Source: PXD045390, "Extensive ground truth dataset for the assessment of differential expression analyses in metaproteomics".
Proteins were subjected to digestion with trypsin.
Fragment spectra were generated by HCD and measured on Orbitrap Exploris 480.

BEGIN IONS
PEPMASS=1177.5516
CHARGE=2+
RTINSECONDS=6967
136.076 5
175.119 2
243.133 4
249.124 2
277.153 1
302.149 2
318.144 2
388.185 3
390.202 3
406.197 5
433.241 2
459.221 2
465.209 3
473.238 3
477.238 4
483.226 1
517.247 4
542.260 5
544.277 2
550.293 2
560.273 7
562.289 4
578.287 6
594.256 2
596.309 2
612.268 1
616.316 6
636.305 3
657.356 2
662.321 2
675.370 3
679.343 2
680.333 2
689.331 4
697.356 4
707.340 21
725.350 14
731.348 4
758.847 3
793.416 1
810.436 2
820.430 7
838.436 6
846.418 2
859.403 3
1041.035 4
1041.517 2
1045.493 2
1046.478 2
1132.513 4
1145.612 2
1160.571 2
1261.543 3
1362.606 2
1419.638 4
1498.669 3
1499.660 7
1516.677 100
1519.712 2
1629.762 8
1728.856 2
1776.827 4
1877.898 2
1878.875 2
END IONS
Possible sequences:
  ELYATFIPGTESWQDVNNNR 99%
Modified residues: none
Formula: C104H152N28O35
Monoisotopic mass: 2353.0975 Da
Error: -3.8 ppm
Bonds covered: 16 of 19
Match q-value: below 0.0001
Observed mass: 2353.089 Da
Order not fixed by the main ion series: E1-L2
Fragment ions: 175.12 y1, 517.25 y4, 616.32 y5, 731.35 y6, 859.40 y7, 1045.49 y8, 1132.51 y9, 1261.54 y10, 1362.61 y11, 1419.64 y12, 1516.68 y13, 758.85 y13^2, 1629.76 y14, 1776.83 y15, 1877.90 y16, 243.13 b2, 406.20 b3, 477.24 b4, 578.29 b5, 725.35 b6, 838.44 b7, 1498.67 y13-18, 1499.66 y13-17, 388.19 b3-18, 459.22 b4-18, 560.27 b5-18, 707.34 b6-18, 820.43 b7-18, 697.36 a6, 810.44 a7, 249.12 int(TF), 277.15 int(LY), 483.23 int(YATF), 136.08 Imm-Y